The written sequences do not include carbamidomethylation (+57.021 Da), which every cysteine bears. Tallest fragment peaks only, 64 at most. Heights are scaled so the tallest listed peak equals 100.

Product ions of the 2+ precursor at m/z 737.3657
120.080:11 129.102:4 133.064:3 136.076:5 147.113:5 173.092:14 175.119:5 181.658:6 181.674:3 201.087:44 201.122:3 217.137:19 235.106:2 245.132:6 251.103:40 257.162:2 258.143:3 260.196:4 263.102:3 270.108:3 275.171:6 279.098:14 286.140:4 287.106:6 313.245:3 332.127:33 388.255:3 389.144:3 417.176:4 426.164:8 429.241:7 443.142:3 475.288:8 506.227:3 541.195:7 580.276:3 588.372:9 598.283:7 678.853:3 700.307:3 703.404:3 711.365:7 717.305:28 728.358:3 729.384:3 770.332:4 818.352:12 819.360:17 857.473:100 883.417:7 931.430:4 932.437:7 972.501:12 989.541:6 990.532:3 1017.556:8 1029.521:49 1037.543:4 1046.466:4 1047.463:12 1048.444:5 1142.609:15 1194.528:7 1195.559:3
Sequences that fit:
- AEMIGDPGDLSQIK - 99%
Elemental formula: C62H104N16O23S; Monoisotopic mass: 1472.7181 Da; Error: -0.8 ppm; Matched intensity: 55%; Bond coverage: 11 of 13; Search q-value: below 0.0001; Organism: Mycobacterium tuberculosis; Measured neutral mass: 1472.717 Da
Ions assigned: 857.473 (y8), 1029.521 (y10), 201.087 (b2), 332.127 (b3), 217.137 (int(MI-CO)), 1142.609 (y11), 173.092 (a2), 972.501 (y9), 588.372 (y5), 475.288 (y4), 598.283 (int(PGDLSQ)), 429.241 (y8(2+)), 245.132 (int(MI)), 147.113 (y1), 286.140 (int(IGD)), 260.196 (y2), 129.102 (y1-H2O), 728.358 (parent-H2O(2+)), 703.404 (y6), 201.122 (int(LS)), 270.108 (int(GDP)), 388.255 (y3)
Probably co-isolated: DYFDLTPDDDQK [z=2] - 275.171 (y2), 279.098 (b2), 426.164 (b3), 541.195 (b4), 717.305 (y6), 818.352 (y7), 931.430 (y8), 1046.466 (y9)

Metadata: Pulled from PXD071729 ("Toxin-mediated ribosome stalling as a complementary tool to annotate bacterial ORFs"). The sample was taken from Mycobacterium tuberculosis H37Rv. The protease used was trypsin. Spectrometer: Orbitrap Eclipse.